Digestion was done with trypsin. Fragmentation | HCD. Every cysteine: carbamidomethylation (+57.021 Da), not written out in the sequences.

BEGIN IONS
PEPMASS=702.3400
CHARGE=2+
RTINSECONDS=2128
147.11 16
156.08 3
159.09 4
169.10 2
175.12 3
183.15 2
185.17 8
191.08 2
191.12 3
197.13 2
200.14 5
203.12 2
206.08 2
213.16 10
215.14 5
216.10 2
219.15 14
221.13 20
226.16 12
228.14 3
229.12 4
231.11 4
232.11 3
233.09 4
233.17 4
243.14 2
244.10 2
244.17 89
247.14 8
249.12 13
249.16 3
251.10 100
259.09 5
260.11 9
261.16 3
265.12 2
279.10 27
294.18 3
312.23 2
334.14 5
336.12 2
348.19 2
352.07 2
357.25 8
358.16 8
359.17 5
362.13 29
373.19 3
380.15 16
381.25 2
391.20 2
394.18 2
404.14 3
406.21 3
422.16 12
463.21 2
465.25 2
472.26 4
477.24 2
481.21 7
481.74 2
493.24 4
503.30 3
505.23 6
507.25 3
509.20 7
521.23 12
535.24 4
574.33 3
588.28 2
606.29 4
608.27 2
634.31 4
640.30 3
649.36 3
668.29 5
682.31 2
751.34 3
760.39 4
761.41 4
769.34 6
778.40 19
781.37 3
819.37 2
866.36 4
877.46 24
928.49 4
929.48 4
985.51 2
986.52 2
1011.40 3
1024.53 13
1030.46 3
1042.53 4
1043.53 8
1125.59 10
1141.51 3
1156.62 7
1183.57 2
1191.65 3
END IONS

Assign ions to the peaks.
y1 +K at 147.11, y2 +P at 244.17, y3 +I at 357.25, y5 +EY at 649.36, y6 +E at 778.40, y7 +V at 877.46, y8 +F at 1024.53, y9 +T at 1125.59, b2 +DY at 279.10, b3 +T at 380.15, y2-H2O at 226.16, y6-H2O at 760.39, b3-H2O at 362.13, b4-H2O at 509.20, b5-H2O at 608.27, b7-H2O at 866.36, a2 at 251.10, internal FV-CO at 219.15, internal TF-CO at 221.13, internal VE at 229.12, internal TF-H2O at 231.11, internal FV at 247.14, internal TF at 249.12, internal EE at 259.09, internal YT at 265.12, internal TFV at 348.19, internal VEE at 358.16, internal EEY-H2O at 404.14, internal EEY at 422.16, internal TFVE at 477.24, internal FVEE at 505.23, internal EEYI at 535.24

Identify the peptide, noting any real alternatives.
  DYTFVEEYIPK - 99%

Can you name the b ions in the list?
b2 and b3.